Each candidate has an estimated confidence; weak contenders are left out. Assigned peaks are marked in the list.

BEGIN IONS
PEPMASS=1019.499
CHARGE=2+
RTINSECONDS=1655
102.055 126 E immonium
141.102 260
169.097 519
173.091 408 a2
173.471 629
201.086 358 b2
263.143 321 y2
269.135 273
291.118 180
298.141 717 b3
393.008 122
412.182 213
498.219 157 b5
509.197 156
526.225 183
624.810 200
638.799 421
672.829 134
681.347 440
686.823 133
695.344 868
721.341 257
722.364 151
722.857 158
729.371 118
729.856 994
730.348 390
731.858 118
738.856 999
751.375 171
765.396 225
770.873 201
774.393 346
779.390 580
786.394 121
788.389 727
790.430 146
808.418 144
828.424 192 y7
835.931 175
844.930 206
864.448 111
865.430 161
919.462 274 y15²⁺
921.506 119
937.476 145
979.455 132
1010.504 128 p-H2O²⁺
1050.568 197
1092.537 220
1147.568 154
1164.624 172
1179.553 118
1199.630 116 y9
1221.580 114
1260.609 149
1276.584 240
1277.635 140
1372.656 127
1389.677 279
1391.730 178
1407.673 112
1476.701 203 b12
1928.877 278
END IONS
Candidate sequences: {"AEPAENNLEK[+114.0429]HELSVIM": "90%"}
PTMs: a diglycine remnant of ubiquitin on K10
Precursor neutral mass: 2036.983 Da
Order taken from the database: A1-E2, A4-E5, N6-L8, E9-K10, H11-E12, L13-V15, I16-M17

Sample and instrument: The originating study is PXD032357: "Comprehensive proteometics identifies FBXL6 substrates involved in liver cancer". The sample originates from Mus musculus. Conditions of this sample: material: liver tissue; health: hepatocellular carcinoma. The protease here was trypsin. Acquired on Orbitrap Fusion with HCD.